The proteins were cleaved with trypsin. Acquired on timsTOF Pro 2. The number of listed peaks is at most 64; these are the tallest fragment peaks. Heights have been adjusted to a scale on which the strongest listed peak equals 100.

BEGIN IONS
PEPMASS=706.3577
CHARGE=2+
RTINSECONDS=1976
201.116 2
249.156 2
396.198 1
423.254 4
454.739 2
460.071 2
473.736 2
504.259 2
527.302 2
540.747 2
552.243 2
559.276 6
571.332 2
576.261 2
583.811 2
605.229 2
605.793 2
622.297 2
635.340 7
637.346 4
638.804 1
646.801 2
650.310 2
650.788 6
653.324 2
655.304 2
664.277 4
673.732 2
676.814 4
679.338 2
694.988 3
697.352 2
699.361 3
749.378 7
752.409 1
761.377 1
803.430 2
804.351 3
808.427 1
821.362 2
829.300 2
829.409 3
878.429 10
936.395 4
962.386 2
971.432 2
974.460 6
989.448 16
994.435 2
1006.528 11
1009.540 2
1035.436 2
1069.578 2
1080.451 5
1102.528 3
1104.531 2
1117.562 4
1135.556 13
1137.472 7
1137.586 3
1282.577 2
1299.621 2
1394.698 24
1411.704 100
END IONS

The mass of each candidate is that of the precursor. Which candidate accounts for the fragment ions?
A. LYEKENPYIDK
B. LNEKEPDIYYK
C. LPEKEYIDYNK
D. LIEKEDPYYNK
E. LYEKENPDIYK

LYEKENPDIYK, listed as E. A count of matched b and y ions gives 5 for A, 1 for B, 0 for C, 0 for D and 8 for E.

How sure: 99%
Fragment matches: 1411.704 is parent, 989.448 is b8, 1135.556 is y9, 1006.528 is y8, 878.429 is y7, 749.378 is y6, 635.340 is y5, 559.276 is y9-H2O 2+, 1117.562 is y9-H2O, 423.254 is y3, 1102.528 is b9, 697.352 is parent-H2O 2+, 971.432 is b8-H2O, 249.156 is a2